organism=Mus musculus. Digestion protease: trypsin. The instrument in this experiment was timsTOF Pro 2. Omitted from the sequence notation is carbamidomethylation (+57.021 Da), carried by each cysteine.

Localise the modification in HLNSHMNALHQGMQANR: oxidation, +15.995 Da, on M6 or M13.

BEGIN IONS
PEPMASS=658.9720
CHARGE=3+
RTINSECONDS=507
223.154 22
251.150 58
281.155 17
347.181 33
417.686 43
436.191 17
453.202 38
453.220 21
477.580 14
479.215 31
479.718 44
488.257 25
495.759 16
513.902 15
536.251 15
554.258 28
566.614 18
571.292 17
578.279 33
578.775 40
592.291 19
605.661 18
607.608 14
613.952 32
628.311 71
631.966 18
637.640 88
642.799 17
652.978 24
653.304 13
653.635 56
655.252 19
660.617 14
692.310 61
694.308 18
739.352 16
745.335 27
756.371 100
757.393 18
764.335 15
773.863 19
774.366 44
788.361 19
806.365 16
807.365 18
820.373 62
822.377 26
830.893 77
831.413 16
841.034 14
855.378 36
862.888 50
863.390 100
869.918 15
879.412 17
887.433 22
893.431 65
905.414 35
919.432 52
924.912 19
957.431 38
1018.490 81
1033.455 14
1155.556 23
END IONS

The modification lies on M13, hence HLNSHMNALHQGM(ox)QANR. When tested against y11²⁺ at 628.311, y7 at 820.373 and b9 at 1018.490, the placement at M13 holds and the placement at M6 does not.

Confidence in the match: 99%
What each peak is:
488.257	y4
692.310	y6
820.373	y7
957.431	y8
479.215	y8²⁺
628.311	y11²⁺
862.888	y15²⁺
919.432	y16²⁺
251.150	b2
417.686	b7²⁺
905.414	b8
453.202	b8²⁺
1018.490	b9
1155.556	b10
578.279	b10²⁺
571.292	y5-CH4SO
756.371	y7-CH4SO
893.431	y8-CH4SO
830.893	y15-CH4SO²⁺
887.433	y16-CH4SO²⁺
347.181	b3-H2O
223.154	a2
637.640	precursor-CH4SO³⁺
652.978	precursor-H2O³⁺
653.304	precursor-NH3³⁺
863.390	y15²⁺ 13C